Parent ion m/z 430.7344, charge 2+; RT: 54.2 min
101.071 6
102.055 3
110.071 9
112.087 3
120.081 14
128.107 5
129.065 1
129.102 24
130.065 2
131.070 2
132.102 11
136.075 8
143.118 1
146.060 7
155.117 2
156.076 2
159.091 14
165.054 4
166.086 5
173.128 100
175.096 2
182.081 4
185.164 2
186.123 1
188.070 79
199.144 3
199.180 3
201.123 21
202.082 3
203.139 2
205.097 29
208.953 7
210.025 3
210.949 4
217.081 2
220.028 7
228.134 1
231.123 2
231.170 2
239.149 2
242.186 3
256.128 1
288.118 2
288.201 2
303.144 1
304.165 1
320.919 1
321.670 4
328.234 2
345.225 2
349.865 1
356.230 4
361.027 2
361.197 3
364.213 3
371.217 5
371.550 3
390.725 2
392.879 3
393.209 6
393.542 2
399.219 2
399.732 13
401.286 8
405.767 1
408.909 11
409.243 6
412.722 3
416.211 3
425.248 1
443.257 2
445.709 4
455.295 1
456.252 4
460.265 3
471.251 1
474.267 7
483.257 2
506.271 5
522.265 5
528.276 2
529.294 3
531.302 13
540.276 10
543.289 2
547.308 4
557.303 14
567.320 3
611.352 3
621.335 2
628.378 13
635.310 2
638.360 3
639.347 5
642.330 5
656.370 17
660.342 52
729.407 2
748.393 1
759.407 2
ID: TVEAVRW [0.90]
Monoisotopic mass: 859.4552 Da
Bond coverage: 6 of 6
Residues whose order the peaks leave open: none
What each peak is: a2 173.128; y5 660.342; y1 205.097; b2 201.123; b6 656.370; W immonium 159.091; y4 531.302; a6 628.378; y5-18 642.330; b6-17 639.347; y5-18^2 321.670; internal EAVR 456.252; y3 460.265; y2 361.197; E immonium 102.055; b6-18 638.360; R-17 immonium 112.087; internal VEAV 399.219; y6 759.407

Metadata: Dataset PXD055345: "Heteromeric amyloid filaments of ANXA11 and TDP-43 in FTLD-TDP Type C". The sample was obtained from Homo sapiens. Recorded for this sample: material: prefrontal cortex, sarkosyl-insoluble filament extract; clinical group: FTLD-TDP type C; extract: sarkosyl-insoluble, chymotrypsin digest; fraction: 2. The sample was digested using chymotrypsin. Instrument used: Q Exactive Plus. Fragmentation used: HCD.